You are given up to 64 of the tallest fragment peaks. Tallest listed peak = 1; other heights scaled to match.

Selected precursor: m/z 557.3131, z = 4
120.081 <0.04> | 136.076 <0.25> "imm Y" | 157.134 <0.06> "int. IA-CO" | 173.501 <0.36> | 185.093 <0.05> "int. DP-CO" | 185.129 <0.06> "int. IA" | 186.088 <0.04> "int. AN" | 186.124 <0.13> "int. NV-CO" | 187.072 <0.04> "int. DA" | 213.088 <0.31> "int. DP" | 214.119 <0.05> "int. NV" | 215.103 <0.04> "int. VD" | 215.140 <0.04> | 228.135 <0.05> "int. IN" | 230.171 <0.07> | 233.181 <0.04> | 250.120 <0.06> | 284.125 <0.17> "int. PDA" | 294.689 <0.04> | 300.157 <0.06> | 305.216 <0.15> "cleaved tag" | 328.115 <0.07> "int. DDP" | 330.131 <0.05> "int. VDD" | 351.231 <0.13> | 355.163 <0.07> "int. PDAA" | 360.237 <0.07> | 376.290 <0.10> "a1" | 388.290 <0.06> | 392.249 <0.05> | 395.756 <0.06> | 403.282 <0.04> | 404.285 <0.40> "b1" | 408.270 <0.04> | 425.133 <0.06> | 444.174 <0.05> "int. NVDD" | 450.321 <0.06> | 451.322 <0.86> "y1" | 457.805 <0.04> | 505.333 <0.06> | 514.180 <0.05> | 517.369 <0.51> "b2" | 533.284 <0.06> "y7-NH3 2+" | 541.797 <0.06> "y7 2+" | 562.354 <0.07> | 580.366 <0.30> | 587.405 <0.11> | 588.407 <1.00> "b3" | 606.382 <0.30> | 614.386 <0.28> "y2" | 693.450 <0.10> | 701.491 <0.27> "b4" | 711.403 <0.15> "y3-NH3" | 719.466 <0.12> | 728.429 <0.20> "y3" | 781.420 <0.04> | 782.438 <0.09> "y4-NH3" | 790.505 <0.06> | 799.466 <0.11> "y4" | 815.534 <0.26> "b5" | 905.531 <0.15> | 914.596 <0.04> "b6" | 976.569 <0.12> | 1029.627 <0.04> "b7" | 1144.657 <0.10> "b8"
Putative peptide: (tmtpro)-VIAINVDDPDAANYK(tmtpro)
Match confidence: 0.99
Molecular formula: C87[13C]14H162N20[15N]4O31 | Precursor mass error: +2.0 ppm | Bonds covered: 12 of 14 | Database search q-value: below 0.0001 | Protein match: Inorganic pyrophosphatase (Ppa1, Q9D819) | Species: Mus musculus | Neutral mass: 2225.223 Da

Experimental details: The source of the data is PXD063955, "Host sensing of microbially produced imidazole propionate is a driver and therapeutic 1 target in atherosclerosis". Species of origin: Mus musculus. The protease here was trypsin. Instrument = Orbitrap Fusion; fragmentation = HCD.